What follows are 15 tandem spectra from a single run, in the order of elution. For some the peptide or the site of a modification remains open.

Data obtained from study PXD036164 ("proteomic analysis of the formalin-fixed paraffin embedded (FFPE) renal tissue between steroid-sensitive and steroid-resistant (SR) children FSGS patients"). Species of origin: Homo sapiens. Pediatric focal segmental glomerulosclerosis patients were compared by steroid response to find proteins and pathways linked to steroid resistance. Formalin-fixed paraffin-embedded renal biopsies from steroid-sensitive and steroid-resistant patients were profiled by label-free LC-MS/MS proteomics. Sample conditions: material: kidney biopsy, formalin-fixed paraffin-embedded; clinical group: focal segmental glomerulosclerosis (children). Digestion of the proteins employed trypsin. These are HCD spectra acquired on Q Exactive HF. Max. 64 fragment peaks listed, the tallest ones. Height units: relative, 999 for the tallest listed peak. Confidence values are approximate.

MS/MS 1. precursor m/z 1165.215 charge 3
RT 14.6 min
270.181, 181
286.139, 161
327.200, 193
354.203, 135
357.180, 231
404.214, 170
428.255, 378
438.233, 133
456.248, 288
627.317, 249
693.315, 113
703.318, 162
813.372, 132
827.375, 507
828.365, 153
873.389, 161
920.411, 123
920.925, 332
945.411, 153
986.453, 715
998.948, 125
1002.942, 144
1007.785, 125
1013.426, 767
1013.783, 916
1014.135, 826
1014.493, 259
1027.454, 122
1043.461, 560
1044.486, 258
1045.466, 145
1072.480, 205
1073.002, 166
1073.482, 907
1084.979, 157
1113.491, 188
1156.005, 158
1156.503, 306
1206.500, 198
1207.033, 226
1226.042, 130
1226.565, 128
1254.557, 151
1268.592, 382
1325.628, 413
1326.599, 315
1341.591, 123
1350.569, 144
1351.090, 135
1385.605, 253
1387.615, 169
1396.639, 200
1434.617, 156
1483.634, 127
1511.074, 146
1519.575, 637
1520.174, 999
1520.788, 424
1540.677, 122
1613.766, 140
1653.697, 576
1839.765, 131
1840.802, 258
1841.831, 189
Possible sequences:
1. GLVGEP[Oxidation]GP[Oxidation]AGSKGESGNKGEP[Oxidation]GSAGPQGP[Oxidation]P[Oxidation]GPSGEEGK - 35%
Peaks accounted for: 703.318 -> y7, 873.389 -> y9 +P[Oxidation]G, 986.453 -> y10 +P[Oxidation], 1043.461 -> y11 +G, 1396.639 -> y15, 1483.634 -> y16 +S, 1540.677 -> y17 +G, 1653.697 -> y18 +P[Oxidation], 827.375 -> y18++, 1839.765 -> y20 +GE, 920.411 -> y20++, 1113.491 -> y24++, 1206.500 -> y26++ +GE, 1434.617 -> y31++, 270.181 -> b3 +GLV, 327.200 -> b4 +G, 456.248 -> b5 +E, 1268.592 -> b14, 920.925 -> b20++, 1084.979 -> b24++, 1226.042 -> b27++ +GPQ, 1254.557 -> b28++ +G, 438.233 -> b5-H2O, 1387.615 -> b31-NH3++, 286.139 -> VGE internal

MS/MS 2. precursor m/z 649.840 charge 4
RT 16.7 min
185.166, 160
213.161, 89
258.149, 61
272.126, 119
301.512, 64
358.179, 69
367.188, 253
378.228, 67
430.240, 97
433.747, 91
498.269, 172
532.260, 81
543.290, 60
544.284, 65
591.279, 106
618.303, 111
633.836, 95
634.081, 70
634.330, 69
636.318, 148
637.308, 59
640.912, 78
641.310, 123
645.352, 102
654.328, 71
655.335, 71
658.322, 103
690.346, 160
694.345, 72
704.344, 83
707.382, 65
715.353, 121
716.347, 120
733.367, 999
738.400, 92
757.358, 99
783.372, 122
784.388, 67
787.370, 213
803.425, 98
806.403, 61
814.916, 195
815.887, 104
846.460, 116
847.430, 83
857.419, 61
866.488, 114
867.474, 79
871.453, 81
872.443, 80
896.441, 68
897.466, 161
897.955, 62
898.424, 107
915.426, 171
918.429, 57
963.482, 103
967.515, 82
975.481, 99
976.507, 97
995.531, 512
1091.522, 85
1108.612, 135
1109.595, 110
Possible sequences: no confident match

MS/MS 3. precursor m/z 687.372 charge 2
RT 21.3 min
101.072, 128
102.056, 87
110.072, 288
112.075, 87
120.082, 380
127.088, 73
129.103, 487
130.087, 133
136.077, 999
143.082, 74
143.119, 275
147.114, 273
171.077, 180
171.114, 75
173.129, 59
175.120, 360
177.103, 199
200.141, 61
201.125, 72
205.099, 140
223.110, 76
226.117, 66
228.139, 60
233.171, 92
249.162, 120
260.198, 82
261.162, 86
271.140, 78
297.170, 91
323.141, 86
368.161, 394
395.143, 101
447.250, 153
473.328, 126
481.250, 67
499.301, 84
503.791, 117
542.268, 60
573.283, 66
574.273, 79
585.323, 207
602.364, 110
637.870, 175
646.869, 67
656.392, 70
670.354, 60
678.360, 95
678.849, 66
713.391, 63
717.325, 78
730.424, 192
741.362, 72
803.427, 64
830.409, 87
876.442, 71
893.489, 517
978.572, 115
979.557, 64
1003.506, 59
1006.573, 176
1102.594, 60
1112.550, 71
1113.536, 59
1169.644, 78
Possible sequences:
1. GFYIYQEGVK[Methyl]R - 85%
Taxon: Homo sapiens
Peaks accounted for: 175.120 -> y1 +R, 602.364 -> y5, 730.424 -> y6 +Q, 893.489 -> y7 +Y, 447.250 -> y7++, 1006.573 -> y8 +I, 503.791 -> y8++, 1169.644 -> y9 +Y, 585.323 -> y9++, 205.099 -> b2 +GF, 368.161 -> b3 +Y, 481.250 -> b4 +I, 713.391 -> y6-NH3, 177.103 -> a2, 678.360 -> parent-H2O++, 678.849 -> parent-NH3++, 101.072 -> imm. Q, 102.056 -> imm. E, 120.082 -> imm. F, 136.077 -> imm. Y

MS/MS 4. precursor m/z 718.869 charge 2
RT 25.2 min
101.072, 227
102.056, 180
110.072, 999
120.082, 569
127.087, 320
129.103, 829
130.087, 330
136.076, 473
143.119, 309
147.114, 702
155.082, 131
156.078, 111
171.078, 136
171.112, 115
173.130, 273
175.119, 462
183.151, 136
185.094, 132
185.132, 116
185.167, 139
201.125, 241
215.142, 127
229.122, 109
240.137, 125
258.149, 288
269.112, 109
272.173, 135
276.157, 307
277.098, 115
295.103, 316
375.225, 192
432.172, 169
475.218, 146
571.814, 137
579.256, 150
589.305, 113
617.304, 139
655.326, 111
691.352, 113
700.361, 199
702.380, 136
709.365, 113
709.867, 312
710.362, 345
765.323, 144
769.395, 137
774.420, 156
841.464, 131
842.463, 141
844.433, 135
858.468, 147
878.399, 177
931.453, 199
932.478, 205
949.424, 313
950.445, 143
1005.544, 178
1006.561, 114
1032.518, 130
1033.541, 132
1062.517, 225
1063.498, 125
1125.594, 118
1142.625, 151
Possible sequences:
1. [Formyl]-EHHFEGIALVEK - 85%
Peaks accounted for: 147.114 -> y1 +K, 276.157 -> y2 +E, 375.225 -> y3 +V, 1005.544 -> y9, 1142.625 -> y10 +H, 571.814 -> y10++, 295.103 -> b2 +[Formyl]-EH, 949.424 -> b8, 475.218 -> b8++, 1062.517 -> b9 +L, 129.103 -> y1-H2O, 130.087 -> y1-NH3, 258.149 -> y2-H2O, 841.464 -> y8-NH3, 1125.594 -> y10-NH3, 277.098 -> b2-H2O, 709.867 -> parent-H2O++, 710.362 -> parent-NH3++, 143.119 -> GI-CO internal, 171.112 -> GI internal, 102.056 -> imm. E, 110.072 -> imm. H, 120.082 -> imm. F, 842.463 -> y8-NH3 13C

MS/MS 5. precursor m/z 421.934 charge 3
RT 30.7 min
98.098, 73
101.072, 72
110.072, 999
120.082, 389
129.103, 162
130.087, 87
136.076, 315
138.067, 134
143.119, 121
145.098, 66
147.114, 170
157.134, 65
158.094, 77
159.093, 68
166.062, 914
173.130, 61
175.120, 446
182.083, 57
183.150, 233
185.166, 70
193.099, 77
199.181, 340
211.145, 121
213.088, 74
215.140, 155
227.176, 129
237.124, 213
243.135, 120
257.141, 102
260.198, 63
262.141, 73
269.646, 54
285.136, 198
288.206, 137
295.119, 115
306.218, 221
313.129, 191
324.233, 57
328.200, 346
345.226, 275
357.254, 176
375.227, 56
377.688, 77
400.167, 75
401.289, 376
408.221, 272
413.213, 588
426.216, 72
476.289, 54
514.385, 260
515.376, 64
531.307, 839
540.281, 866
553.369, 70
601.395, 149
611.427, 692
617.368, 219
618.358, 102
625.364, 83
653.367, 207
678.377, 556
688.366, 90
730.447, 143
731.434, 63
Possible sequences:
1. K[Methyl]ANPDLPILIR - 85%
Taxon: Homo sapiens
Peaks accounted for: 175.120 -> y1 +R, 288.206 -> y2 +I, 401.289 -> y3 +L, 611.427 -> y5 +PI, 306.218 -> y5++, 328.200 -> b3 +K[Methyl]AN, 540.281 -> b5 +PD, 653.367 -> b6 +L, 158.094 -> y1-NH3

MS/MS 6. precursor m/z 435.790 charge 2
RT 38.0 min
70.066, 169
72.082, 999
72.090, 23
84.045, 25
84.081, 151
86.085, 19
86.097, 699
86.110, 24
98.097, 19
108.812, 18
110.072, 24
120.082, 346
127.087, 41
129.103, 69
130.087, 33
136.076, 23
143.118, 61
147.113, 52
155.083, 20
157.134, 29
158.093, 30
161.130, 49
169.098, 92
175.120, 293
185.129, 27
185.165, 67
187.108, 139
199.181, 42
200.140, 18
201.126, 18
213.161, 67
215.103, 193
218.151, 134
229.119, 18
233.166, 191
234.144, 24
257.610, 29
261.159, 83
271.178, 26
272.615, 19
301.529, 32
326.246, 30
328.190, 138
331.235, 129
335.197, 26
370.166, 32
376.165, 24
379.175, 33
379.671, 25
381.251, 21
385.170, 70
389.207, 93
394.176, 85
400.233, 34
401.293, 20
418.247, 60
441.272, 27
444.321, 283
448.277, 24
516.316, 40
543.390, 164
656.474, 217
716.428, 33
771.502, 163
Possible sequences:
1. [Formyl]-LSVLLGLK - 25%
Peaks accounted for: 147.113 -> y1 +K, 543.390 -> y5, 229.119 -> b2 +[Formyl]-LS, 328.190 -> b3 +V, 441.272 -> b4 +L, 129.103 -> y1-H2O, 130.087 -> y1-NH3, 201.126 -> a2, 326.246 -> VLL internal, 72.082 -> imm. V, 84.081 -> imm. K-NH3, 86.097 -> imm. L/I

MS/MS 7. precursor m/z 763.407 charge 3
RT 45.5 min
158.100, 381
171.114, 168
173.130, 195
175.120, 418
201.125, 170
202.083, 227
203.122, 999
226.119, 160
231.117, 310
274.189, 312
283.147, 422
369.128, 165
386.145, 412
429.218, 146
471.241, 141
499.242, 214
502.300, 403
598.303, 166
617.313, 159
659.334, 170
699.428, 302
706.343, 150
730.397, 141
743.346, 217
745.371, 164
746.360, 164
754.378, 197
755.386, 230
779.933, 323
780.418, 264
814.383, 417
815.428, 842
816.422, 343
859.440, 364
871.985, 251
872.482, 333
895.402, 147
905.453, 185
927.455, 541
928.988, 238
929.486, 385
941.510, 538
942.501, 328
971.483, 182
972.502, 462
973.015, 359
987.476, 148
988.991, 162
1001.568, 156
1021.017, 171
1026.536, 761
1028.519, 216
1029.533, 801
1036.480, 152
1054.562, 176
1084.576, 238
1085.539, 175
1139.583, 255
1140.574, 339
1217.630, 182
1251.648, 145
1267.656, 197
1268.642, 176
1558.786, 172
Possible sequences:
1. MVNSNLASVEELK[Methyl]EIDVEVR - 80%
Peaks accounted for: 175.120 -> y1 +R, 274.189 -> y2 +V, 502.300 -> y4 +VE, 617.313 -> y5 +D, 730.397 -> y6 +I, 859.440 -> y7 +E, 1001.568 -> y8 +K[Methyl], 779.933 -> y13++, 815.428 -> y14++ +A, 871.985 -> y15++ +L, 928.988 -> y16++ +N, 972.502 -> y17++ +S, 1029.533 -> y18++ +N, 231.117 -> b2 +MV, 1558.786 -> b14, 1021.017 -> y18-NH3++, 203.122 -> a2, 872.482 -> y15++ 13C, 929.486 -> y16++ 13C

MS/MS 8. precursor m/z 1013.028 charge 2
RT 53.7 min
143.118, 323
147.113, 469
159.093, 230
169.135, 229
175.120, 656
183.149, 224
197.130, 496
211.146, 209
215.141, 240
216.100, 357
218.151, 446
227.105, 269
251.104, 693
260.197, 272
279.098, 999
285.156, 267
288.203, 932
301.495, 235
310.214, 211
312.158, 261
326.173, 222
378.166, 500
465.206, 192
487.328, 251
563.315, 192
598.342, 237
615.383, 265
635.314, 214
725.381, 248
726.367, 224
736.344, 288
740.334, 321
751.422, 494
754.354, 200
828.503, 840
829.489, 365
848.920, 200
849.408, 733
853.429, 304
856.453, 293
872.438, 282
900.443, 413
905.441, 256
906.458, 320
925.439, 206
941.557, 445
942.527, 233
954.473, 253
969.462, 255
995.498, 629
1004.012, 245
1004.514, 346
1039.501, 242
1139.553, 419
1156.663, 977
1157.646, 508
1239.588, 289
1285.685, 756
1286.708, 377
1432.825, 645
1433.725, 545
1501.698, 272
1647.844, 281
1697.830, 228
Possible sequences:
1. DYVSQFEGSALGK[Formyl]QLNLK - 90%
Taxon: Homo sapiens
Peaks accounted for: 147.113 -> y1 +K, 260.197 -> y2 +L, 487.328 -> y4 +LN, 615.383 -> y5 +Q, 828.503 -> y7 +GK[Formyl], 1156.663 -> y11, 1647.844 -> y15, 279.098 -> b2 +DY, 378.166 -> b3 +V, 465.206 -> b4 +S, 740.334 -> b6 +QF, 251.104 -> a2, 1004.012 -> parent-H2O++, 1004.514 -> parent-NH3++, 216.100 -> GSA internal

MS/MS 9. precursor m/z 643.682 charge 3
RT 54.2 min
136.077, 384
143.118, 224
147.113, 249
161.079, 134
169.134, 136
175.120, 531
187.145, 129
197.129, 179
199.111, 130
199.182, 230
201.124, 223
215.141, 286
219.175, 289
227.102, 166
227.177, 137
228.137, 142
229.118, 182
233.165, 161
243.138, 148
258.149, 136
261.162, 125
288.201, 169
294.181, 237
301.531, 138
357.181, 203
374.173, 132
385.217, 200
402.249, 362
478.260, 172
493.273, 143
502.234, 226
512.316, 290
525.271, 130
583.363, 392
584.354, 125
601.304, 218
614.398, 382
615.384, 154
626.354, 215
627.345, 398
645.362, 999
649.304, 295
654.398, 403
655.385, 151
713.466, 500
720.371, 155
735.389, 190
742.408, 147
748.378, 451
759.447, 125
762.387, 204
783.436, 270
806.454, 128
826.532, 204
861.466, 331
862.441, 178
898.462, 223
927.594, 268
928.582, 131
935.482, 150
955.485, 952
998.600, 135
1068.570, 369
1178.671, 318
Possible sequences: no confident match

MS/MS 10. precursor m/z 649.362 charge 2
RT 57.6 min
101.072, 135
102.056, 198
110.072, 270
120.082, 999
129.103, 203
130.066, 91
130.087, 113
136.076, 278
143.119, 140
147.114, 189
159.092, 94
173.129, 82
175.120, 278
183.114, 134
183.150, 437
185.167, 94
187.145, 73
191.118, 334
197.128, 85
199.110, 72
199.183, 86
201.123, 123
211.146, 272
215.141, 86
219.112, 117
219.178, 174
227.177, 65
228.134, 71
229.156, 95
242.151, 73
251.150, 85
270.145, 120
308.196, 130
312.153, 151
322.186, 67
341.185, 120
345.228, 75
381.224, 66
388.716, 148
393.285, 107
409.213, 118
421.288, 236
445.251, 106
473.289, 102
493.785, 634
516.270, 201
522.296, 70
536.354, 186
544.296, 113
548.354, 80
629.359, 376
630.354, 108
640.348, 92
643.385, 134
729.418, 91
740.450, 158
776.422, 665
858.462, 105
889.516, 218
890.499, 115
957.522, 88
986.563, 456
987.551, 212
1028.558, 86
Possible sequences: no reliable match

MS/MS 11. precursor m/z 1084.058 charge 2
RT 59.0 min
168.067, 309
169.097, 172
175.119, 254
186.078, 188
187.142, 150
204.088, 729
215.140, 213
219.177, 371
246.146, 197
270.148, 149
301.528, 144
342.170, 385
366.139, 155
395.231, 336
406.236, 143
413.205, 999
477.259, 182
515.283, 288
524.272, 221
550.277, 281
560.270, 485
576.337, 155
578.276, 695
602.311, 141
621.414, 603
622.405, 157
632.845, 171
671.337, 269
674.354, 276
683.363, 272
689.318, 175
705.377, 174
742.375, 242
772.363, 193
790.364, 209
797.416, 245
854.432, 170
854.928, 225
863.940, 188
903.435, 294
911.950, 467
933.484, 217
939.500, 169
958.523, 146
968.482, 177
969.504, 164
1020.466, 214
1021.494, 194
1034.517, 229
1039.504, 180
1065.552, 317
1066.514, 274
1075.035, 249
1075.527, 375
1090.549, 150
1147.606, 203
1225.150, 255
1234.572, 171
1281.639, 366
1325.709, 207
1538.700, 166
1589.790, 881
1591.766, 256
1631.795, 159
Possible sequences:
1. C[Pyro-carbamidomethyl]LAIHPDMVTIATGQVAGTTK - 35%
Peaks accounted for: 406.236 -> y4, 477.259 -> y5 +A, 576.337 -> y6 +V, 933.484 -> y10, 1589.790 -> y16, 863.940 -> y17++ +H, 578.276 -> b5, 790.364 -> b7 +PD, 1020.466 -> b9 +MV, 1234.572 -> b11 +TI, 1591.766 -> b15, 515.283 -> y11-NH3++, 854.928 -> y17-H2O++, 560.270 -> b5-H2O, 1075.035 -> parent-H2O++, 1075.527 -> parent-NH3++

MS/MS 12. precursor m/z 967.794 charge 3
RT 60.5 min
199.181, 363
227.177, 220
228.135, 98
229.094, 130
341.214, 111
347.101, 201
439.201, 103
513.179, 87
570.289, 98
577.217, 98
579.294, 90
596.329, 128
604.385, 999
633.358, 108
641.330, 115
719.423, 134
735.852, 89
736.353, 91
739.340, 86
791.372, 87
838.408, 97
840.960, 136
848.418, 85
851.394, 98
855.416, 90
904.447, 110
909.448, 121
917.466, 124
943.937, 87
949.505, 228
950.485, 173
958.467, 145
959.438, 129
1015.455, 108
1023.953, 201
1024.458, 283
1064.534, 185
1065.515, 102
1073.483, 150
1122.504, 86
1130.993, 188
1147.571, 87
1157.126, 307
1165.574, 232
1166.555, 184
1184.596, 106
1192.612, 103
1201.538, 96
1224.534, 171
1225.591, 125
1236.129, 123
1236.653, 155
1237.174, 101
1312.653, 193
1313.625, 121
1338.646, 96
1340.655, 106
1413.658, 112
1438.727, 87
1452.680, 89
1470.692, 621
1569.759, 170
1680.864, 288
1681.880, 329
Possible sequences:
1. LLNNWDVC[Carbamidomethyl]ADMVGTFTDTEDPAK[Methyl]FK - 75%
2. LLNNWDVC[Carbamidomethyl]ADMVGTFTDTEDPAKFK[Methyl] - 5%
Taxon: Homo sapiens
Peaks accounted for, assuming the first: 604.385 -> y5, 949.505 -> y8 +TED, 1064.534 -> y9 +D, 1165.574 -> y10 +T, 1312.653 -> y11 +F, 1413.658 -> y12 +T, 1470.692 -> y13 +G, 735.852 -> y13++, 1569.759 -> y14 +V, 943.937 -> y17++ +ADM, 1023.953 -> y18++ +C[Carbamidomethyl], 1073.483 -> y19++ +V, 1130.993 -> y20++ +D, 227.177 -> b2 +LL, 341.214 -> b3 +N, 641.330 -> b5 +NW, 855.416 -> b7 +DV, 1015.455 -> b8 +C[Carbamidomethyl], 1201.538 -> b10 +AD, 1147.571 -> y10-H2O, 1452.680 -> y13-H2O, 1122.504 -> y20-NH3++, 739.340 -> b6-NH3, 838.408 -> b7-NH3, 199.181 -> a2, 347.101 -> C[Carbamidomethyl]AD internal, 736.353 -> y13++ 13C, 1024.458 -> y18++ 13C

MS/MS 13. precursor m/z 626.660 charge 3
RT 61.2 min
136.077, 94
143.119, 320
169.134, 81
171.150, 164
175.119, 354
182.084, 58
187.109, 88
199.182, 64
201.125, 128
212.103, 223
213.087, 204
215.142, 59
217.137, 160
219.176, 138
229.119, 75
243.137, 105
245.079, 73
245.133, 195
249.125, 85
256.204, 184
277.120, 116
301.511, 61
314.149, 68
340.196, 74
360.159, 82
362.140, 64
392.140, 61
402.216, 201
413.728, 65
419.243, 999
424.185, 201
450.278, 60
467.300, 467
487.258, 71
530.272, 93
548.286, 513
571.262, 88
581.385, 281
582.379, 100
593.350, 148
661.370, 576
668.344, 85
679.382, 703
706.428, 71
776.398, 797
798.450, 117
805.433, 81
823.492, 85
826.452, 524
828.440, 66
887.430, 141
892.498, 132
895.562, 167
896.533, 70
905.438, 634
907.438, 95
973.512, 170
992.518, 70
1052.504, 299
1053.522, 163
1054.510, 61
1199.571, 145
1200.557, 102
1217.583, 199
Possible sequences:
1. K[Methyl]IPNPDFFEDLEPFR - 90%
Taxon: Homo sapiens
Peaks accounted for: 175.119 -> y1 +R, 419.243 -> y3 +PF, 548.286 -> y4 +E, 661.370 -> y5 +L, 776.398 -> y6 +D, 905.438 -> y7 +E, 1052.504 -> y8 +F, 1199.571 -> y9 +F, 256.204 -> b2 +K[Methyl]I, 467.300 -> b4 +PN, 679.382 -> b6 +PD, 340.196 -> b6++, 826.452 -> b7 +F, 413.728 -> b7++, 973.512 -> b8 +F, 487.258 -> b8++, 1217.583 -> b10 +ED, 402.216 -> y3-NH3, 530.272 -> y4-H2O, 887.430 -> y7-H2O, 450.278 -> b4-NH3, 1200.557 -> b10-NH3, 798.450 -> a7, 201.125 -> DL-CO internal, 212.103 -> PN internal, 213.087 -> PD internal, 215.142 -> LE-CO internal, 229.119 -> DL internal, 243.137 -> LE internal, 245.079 -> ED internal, 249.125 -> FE-CO internal, 277.120 -> FE internal, 360.159 -> PDF internal, 424.185 -> PNPD internal

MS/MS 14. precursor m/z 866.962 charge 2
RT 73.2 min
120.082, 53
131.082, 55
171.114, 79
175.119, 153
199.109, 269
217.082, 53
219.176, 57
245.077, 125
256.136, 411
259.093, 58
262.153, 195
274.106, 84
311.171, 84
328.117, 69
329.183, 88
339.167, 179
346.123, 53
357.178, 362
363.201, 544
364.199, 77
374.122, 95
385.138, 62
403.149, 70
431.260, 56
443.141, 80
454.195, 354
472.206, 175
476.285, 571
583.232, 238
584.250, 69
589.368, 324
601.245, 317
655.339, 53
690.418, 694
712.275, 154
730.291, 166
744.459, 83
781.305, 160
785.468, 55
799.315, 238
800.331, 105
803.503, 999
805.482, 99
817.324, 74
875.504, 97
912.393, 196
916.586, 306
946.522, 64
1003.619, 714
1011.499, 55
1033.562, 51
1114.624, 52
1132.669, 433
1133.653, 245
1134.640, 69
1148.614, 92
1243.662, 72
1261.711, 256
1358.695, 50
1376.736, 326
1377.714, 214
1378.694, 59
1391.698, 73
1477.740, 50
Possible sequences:
1. [Formyl]-GLGTDEESILTLLTSR - 90%
Taxon: Homo sapiens
Peaks accounted for: 175.119 -> y1 +R, 262.153 -> y2 +S, 363.201 -> y3 +T, 476.285 -> y4 +L, 589.368 -> y5 +L, 690.418 -> y6 +T, 803.503 -> y7 +L, 916.586 -> y8 +I, 1003.619 -> y9 +S, 1132.669 -> y10 +E, 1261.711 -> y11 +E, 1376.736 -> y12 +D, 199.109 -> b2 +[Formyl]-GL, 357.178 -> b4 +GT, 472.206 -> b5 +D, 601.245 -> b6 +E, 730.291 -> b7 +E, 817.324 -> b8 +S, 339.167 -> b4-H2O, 454.195 -> b5-H2O, 583.232 -> b6-H2O, 712.275 -> b7-H2O, 799.315 -> b8-H2O, 912.393 -> b9-H2O, 171.114 -> a2, 329.183 -> a4, 217.082 -> TD internal, 245.077 -> DE internal, 259.093 -> EE internal, 274.106 -> GTD internal, 374.122 -> DEE internal, 403.149 -> GTDE internal

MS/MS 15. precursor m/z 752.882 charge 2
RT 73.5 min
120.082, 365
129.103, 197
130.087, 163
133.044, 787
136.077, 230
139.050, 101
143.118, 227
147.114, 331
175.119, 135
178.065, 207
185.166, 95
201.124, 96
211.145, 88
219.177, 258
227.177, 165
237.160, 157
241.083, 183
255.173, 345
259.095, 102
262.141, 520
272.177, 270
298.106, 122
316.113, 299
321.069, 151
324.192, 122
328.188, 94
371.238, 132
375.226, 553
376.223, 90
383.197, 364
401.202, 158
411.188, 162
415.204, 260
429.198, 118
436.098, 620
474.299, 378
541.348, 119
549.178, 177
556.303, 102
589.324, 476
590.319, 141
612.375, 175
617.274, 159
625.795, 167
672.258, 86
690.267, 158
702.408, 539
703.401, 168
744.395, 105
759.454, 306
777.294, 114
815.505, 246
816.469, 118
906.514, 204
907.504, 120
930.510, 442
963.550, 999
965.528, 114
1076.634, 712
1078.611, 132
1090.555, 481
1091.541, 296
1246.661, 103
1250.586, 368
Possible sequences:
1. [Formyl]-LIC[Carbamidomethyl]C[Carbamidomethyl]DILDVLDK - 80%
Peaks accounted for: 147.114 -> y1 +K, 262.141 -> y2 +D, 375.226 -> y3 +L, 474.299 -> y4 +V, 589.324 -> y5 +D, 702.408 -> y6 +L, 1090.555 -> y9 +C[Carbamidomethyl]DI, 1250.586 -> y10 +C[Carbamidomethyl], 625.795 -> y10++, 255.173 -> b2 +[Formyl]-LI, 415.204 -> b3 +C[Carbamidomethyl], 690.267 -> b5 +C[Carbamidomethyl]D, 129.103 -> y1-H2O, 130.087 -> y1-NH3, 237.160 -> b2-H2O, 672.258 -> b5-H2O, 227.177 -> a2, 328.188 -> LDV internal, 436.098 -> C[Carbamidomethyl]C[Carbamidomethyl]D internal, 133.044 -> imm. C(cam)